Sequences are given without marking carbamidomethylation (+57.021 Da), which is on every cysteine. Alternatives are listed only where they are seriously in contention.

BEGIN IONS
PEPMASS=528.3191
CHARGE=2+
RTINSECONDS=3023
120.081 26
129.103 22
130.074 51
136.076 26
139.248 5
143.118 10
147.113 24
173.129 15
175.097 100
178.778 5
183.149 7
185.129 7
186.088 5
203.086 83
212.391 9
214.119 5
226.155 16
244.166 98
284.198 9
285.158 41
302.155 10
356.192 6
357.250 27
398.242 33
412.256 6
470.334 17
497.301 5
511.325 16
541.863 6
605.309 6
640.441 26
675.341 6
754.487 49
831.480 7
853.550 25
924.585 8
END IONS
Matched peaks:
  129.103 y1-H2O
  147.113 y1
  186.088 NA internal
  203.086 b2
  214.119 VN internal
  226.155 y2-H2O
  244.166 y2
  284.198 AVL internal
  285.158 AVN internal
  302.155 b3
  356.192 AVNA internal
  357.250 y3
  398.242 NAVL internal
  470.334 y4
  640.441 y6
  754.487 y7
  853.550 y8
  924.585 y9
Proposed sequence: MAVNAVLLPK, secure, 99%
Chemical formula: C48H86N12O12S; Calculated mass: 1054.6209 Da; Error: +2.6 ppm; Intensity explained: 62%; Measured neutral mass: 1054.624 Da; Order not fixed by the main ion series: A5-V6

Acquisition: Organism: Brucella abortus. Sample conditions: strain: 104-M; material: cells. The digesting enzyme was trypsin. The data come from Q Exactive.